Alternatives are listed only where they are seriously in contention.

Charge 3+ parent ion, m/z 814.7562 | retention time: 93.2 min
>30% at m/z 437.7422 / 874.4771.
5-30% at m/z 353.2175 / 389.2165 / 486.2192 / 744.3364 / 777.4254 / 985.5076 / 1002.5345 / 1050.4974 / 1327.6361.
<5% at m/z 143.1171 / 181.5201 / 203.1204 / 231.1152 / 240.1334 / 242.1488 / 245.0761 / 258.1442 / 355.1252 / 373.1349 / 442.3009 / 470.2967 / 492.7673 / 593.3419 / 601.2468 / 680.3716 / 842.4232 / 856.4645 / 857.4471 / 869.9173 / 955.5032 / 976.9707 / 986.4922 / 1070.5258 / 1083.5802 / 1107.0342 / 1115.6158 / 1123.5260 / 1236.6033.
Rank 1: GLSLVEDQLDEQLQPPSGVVYR
How sure: confident
Modifications: none
Theoretical neutral mass: 2441.2438 Da
Error: +1.2 ppm
Share of listed intensity explained: 84%
Bond coverage: 11 of 21
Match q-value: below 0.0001
Observed mass: 2441.247 Da
Identified fragments:
| m/z | ion |
|---|---|
| 593.3419 | y5 |
| 680.3716 | y6 +S |
| 777.4254 | y7 +P |
| 389.2165 | y7^2+ |
| 874.4771 | y8 +P |
| 437.7422 | y8^2+ |
| 1002.5345 | y9 +Q |
| 1115.6158 | y10 +L |
| 258.1442 | b3 +GLS |
| 470.2967 | b5 +LV |
| 842.4232 | b8 +EDQ |
| 955.5032 | b9 +L |
| 1070.5258 | b10 +D |
| 1327.6361 | b12 +EQ |
| 856.4645 | y8-18 |
| 857.4471 | y8-17 |
| 985.5076 | y9-17 |
| 492.7673 | y9-18^2+ |
| 240.1334 | b3-18 |
| 353.2175 | b4-18 |
| 143.1171 | a2 |
| 442.3009 | a5 |
| 242.1488 | internal QL |
| 245.0761 | internal ED |
| 355.1252 | internal EDQ-18 |
| 373.1349 | internal EDQ |
| 486.2192 | internal EDQL |

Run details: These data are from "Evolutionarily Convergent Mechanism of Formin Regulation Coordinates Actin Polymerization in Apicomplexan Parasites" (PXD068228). The material is from Toxoplasma gondii ME49. Sample conditions: strain: ME49; extract: in-gel tryptic digest. Digestion enzyme: trypsin. Tandem mass spectra were obtained on Orbitrap Eclipse.